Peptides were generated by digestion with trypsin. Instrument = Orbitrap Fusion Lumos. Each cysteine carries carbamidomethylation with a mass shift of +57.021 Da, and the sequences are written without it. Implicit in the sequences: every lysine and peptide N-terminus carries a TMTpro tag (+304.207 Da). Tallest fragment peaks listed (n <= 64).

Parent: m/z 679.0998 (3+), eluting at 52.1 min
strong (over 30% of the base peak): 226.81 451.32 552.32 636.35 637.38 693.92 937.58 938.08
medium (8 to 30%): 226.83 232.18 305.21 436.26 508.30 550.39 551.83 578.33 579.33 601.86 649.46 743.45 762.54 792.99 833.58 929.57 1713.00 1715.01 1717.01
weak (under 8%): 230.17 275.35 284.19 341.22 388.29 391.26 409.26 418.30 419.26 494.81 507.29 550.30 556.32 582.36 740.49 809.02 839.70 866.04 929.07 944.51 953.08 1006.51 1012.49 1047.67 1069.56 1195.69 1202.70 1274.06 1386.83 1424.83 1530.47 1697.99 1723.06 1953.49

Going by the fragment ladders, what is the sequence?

The uncharged mass of the precursor at m/z 679.0998 (3+) is 2034.278 Da.

Reading the y ions from the C-terminus, with water plus a proton (19.018) as the start:
y1 451.32: +432.30 = K(+304.21)
y2 550.39: +99.07 = V
y3 649.46: +99.07 = V
y4 762.54: +113.08 = L/I
y5 833.58: +71.04 = A
y7 1047.67: +214.09 = maybe D + V; order not shown
Gap from the last y ion to MH+: 987.61 = an unread stretch

b series read N-terminus first; origin at a proton (1.007):
b1 419.26: +418.25 = N with the terminal +304.21
b2 556.32: +137.06 = H
b? 1386.83: +830.51 = an unread stretch
Interval from the last b ion to the full peptide (MH+ less H2O): 630.44 = an unread stretch

Given the precursor mass, the b ion at 556.32 and the y ion at 1047.67 break bonds that are 432.30 apart: K(+304.21)

That gives NHK<214.09>ALVVK; these steps do not settle the rest. I and L are not distinguished.

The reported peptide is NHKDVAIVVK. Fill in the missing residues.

DV weighs 214.095, for the gap of 214.09.
Total: 2034.277 Da calculated, 2034.278 Da from the precursor.

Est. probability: 99%
Ions assigned: 451.32 y1 +K, 550.39 y2 +V, 649.46 y3 +V, 762.54 y4 +I, 833.58 y5 +A, 1047.67 y7 +DV, 740.49 y8^2 +K, 809.02 y9^2 +H, 419.26 b1 +N, 556.32 b2 +H, 494.81 b3^2 +K, 552.32 b4^2 +D, 601.86 b5^2 +V, 637.38 b6^2 +A, 1386.83 b7 +I, 693.92 b7^2, 743.45 b8^2 +V, 792.99 b9^2 +V, 391.26 a1, 284.19 int(VAI), 305.21 cleaved tag